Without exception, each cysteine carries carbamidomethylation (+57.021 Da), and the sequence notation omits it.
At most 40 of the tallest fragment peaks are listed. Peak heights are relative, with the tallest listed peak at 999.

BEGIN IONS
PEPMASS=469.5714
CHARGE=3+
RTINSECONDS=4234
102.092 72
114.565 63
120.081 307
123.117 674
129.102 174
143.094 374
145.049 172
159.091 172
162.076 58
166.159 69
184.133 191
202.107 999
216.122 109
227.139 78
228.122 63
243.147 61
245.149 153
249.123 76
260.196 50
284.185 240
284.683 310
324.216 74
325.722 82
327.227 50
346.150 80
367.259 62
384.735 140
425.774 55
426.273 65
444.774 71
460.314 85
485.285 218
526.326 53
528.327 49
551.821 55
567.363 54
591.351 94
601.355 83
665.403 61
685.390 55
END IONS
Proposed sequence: DSKPDSWMSLLK [0.90]
Elemental formula: C62H99N15O20S
Theoretical neutral mass: 1405.6912 Da
Share of listed intensity explained: 10%
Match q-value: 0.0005
From protein: Metacaspase (Esi_0024_0077, D8LJ59)
Location: 115-126
Protein's organism: Ectocarpus siliculosus
Stretches of unproven order: D1-W7, S9-L10, L11-K12
Assignments:
129.102	y1-H2O
159.091	immonium W
591.351	y5
460.314	y4
260.196	y2

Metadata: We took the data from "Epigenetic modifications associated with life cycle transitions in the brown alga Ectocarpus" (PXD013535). The biological source of the sample is Ectocarpus siliculosus. Recorded for this sample: strain: Ec32; material: histones from isolated nuclei; extract: acid-extracted histones, SDS-PAGE gel band, protease digest. Proteins were subjected to digestion with trypsin. Recorded with HCD fragmentation (instrument: Q Exactive HF-X).